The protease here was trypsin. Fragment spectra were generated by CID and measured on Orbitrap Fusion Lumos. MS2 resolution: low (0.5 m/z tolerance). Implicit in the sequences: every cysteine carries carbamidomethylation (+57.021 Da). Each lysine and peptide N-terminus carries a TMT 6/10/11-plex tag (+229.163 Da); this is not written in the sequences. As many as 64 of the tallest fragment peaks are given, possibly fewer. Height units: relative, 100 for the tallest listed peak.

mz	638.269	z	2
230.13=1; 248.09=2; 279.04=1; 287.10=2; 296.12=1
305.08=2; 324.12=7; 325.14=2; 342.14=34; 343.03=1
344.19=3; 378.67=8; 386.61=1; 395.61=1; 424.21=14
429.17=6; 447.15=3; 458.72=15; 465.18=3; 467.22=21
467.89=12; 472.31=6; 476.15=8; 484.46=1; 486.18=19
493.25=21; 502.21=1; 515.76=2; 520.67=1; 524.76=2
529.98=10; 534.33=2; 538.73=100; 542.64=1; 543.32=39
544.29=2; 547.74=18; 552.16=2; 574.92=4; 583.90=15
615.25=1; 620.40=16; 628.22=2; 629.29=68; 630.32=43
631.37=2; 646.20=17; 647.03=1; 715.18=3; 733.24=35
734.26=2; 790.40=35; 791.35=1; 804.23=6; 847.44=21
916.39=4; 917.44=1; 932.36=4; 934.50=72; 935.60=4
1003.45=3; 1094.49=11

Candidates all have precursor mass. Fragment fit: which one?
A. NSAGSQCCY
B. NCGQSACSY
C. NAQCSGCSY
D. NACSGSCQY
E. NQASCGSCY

E fits best. Compare the matched b and y ions: 8 for A, 6 for B, 9 for C, 4 for D and 15 for E.

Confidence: 0.99
Assignments: 324.12: y2-18 | 342.14: y2 | 344.19: b1 | 429.17: y3 | 472.31: b2 | 486.18: y4 | 543.32: b3 | 544.29: b3 M+1 | 628.22: y5-18 | 629.29: p-18^2 | 646.20: y5 | 647.03: y5 M+1 | 715.18: y6-18 | 733.24: y6 | 734.26: y6 M+1 | 790.40: b5 | 791.35: b5 M+1 | 804.23: y7 | 847.44: b6 | 916.39: b7-18 | 932.36: y8 | 934.50: b7 | 935.60: b7 M+1 | 1094.49: b8